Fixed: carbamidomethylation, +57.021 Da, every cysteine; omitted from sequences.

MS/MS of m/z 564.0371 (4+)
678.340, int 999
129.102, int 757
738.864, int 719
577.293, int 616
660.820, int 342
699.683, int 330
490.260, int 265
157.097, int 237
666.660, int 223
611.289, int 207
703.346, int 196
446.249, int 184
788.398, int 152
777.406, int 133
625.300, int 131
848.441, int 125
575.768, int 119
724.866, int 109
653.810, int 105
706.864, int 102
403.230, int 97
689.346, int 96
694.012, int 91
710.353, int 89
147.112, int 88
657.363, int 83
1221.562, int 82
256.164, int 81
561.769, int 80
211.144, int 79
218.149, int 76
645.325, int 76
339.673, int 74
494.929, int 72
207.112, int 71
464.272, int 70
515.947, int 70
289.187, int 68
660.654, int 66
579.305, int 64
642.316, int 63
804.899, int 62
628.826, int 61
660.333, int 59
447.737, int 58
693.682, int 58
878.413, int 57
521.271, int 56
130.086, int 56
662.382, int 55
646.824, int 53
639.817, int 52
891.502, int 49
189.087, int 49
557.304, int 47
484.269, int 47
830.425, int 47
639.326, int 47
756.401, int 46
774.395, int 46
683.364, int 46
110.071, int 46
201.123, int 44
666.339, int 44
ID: GVVGGKM[+15.9949]DENRFVAVTSSNAAK
Reliability: firm, 99%
Monoisotopic mass: 2252.1219 Da
Residues the ladder does not order: G1-V2, G4-K6, D8-F12
Fragment ions:
129.10 a2
130.09 y1-17
147.11 y1
157.10 b2
189.09 int TS
201.12 y2-17
218.15 y2
256.16 b3
289.19 y3
339.67 y7^2
403.23 y4
490.26 y5
577.29 y6
653.81 b12^2
660.33 y7-18
666.66 y19^3
678.34 y7
699.68 y20^3
703.35 b13^2
738.86 b14^2
777.41 y8
788.40 b15^2
804.90 y15^2
848.44 y9
878.41 y16^2

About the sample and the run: Source organism: Homo sapiens. The digestion used trypsin. For these spectra the fragmentation method was HCD.